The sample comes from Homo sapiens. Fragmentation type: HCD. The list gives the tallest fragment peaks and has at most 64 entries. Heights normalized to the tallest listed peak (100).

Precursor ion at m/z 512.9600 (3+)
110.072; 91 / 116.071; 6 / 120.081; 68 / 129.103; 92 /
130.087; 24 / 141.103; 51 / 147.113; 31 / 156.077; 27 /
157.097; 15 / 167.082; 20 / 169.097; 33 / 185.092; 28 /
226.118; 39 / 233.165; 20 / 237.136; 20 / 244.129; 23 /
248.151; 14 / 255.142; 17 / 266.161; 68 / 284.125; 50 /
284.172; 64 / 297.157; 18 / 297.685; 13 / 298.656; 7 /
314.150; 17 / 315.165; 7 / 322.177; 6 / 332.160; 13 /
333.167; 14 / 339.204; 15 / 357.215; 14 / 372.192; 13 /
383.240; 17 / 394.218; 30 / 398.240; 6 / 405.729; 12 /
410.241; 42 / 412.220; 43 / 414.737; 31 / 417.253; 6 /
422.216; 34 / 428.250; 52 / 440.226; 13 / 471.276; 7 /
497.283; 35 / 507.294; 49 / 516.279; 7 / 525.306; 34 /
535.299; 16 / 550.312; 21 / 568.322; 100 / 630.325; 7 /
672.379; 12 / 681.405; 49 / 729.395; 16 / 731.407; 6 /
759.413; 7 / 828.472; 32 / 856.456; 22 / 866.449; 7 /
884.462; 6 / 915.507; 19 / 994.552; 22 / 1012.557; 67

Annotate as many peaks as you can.
imm H = 110.07, imm F = 120.08, y1-H2O = 129.10, y1-NH3 = 130.09, a2 = 141.10, y1 = 147.11, internal-PS-CO = 157.10, internal-PS-H2O = 167.08, b2 = 169.10, internal-PS = 185.09, internal-VH = 237.14, internal-DK = 244.13, y2-H2O = 266.16, b3 = 284.13, y2 = 284.17, internal-PSF-H2O = 314.15, internal-ADK = 315.17, internal-PSF = 332.16, internal-DKL = 357.22, y3 = 383.24, internal-LANV = 398.24, b4 = 412.22, y7++ = 414.74, internal-ANVH = 422.22, internal-ADKL = 428.25, y4 = 497.28, b5-H2O = 507.29, internal-PSFLA = 516.28, b5 = 525.31, y5 = 568.32, internal-PSFLAN = 630.33, y6 = 681.41, y7 = 828.47, b8 = 856.46, y8 = 915.51, y9-H2O = 994.55, y9 = 1012.56

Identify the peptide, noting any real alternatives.
  PADKLPSFLANVHK 0.90

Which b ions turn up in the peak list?
b2, b3, b4, b5 and b8.